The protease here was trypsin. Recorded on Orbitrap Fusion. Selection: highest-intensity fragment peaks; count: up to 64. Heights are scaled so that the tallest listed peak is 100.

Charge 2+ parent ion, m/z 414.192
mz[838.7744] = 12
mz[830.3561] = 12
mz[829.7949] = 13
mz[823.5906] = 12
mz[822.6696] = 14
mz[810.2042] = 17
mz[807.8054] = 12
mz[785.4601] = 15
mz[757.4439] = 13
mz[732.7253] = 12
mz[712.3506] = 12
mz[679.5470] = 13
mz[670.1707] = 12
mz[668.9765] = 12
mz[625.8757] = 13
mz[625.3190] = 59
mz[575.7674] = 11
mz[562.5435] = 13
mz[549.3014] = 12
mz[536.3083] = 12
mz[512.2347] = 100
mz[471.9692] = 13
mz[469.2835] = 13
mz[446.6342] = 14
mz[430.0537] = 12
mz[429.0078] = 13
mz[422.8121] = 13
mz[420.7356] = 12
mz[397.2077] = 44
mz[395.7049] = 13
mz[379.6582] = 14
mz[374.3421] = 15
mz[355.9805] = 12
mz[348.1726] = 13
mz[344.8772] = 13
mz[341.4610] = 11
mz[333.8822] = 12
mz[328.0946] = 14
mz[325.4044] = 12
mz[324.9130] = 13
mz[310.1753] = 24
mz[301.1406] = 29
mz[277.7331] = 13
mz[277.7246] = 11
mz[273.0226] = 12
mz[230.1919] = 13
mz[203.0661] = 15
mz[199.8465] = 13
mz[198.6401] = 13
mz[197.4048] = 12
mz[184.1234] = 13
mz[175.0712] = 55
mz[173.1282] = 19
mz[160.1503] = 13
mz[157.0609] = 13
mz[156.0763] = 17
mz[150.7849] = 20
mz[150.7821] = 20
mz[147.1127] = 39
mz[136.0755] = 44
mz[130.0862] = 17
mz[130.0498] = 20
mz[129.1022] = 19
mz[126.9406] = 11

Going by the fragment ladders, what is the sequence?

For precursor m/z 414.192 and charge 2+: neutral mass 826.369 Da.

With water plus a proton (19.018) as the starting point, the y ladder from the C-terminus reads:
y1 147.1127: +128.0949 = K
y2 310.1753: +163.0626 = Y
y3 397.2077: +87.0324 = S
y4 512.2347: +115.0270 = D
y5 625.3190: +113.0843 = L/I
y6 712.3506: +87.0316 = S
Last y ion to MH+: 115.03 = D

Sequence matched: DSIDSYK (theoretical mass 826.371 Da). The mass differences alone cannot distinguish L from I.

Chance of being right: 0.99
Annotation:
* 147.1127 = y(1)
* 310.1753 = y(2)
* 397.2077 = y(3)
* 512.2347 = y(4)
* 625.3190 = y(5)
* 712.3506 = y(6)
* 203.0661 = b(2)
* 129.1022 = y(1)-H2O
* 130.0862 = y(1)-NH3
* 175.0712 = a(2)
* 136.0755 = immonium Y